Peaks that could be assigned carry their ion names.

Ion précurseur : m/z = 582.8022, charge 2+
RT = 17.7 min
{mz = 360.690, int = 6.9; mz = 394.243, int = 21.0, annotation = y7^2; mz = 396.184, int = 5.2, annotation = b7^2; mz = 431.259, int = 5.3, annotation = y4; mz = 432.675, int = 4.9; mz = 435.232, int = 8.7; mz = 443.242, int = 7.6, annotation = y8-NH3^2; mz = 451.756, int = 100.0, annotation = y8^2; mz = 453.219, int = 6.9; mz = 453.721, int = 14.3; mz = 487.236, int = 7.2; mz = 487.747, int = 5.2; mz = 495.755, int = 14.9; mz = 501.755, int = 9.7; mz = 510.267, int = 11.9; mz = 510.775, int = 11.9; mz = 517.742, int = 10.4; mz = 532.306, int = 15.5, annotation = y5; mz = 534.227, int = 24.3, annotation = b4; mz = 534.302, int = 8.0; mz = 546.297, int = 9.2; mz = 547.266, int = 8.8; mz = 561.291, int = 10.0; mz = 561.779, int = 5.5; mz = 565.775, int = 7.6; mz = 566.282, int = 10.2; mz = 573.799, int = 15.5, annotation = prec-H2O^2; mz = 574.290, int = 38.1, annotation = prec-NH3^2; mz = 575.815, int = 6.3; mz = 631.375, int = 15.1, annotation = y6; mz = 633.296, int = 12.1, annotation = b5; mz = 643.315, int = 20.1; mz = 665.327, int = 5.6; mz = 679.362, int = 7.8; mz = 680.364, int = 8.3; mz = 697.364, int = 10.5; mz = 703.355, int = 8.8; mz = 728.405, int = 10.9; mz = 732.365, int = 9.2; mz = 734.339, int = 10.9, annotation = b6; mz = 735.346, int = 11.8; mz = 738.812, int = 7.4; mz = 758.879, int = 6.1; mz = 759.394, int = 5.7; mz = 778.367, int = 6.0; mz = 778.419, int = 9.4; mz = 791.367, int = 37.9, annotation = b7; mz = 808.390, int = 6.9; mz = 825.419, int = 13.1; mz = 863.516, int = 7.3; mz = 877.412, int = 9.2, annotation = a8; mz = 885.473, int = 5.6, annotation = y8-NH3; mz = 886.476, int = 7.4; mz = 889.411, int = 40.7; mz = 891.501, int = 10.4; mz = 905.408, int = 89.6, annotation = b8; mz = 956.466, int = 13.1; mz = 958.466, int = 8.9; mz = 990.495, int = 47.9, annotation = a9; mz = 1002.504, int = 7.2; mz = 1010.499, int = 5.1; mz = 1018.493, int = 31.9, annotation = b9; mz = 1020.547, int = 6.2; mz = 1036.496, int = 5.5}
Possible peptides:
1. FDDRVTGNLK | near certain
Mass error: -3.1 ppm | Bond coverage: 8 of 9 | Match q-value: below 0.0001 | Precursor neutral mass: 1163.590 Da

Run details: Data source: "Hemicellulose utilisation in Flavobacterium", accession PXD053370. The analysed material came from Flavobacterium sp. F52. Sample details: strain: DSM2064 (UW101); material: whole cells; medium: minimal A medium with glucose. The digesting enzyme was trypsin. Instrument for these spectra: Orbitrap Fusion.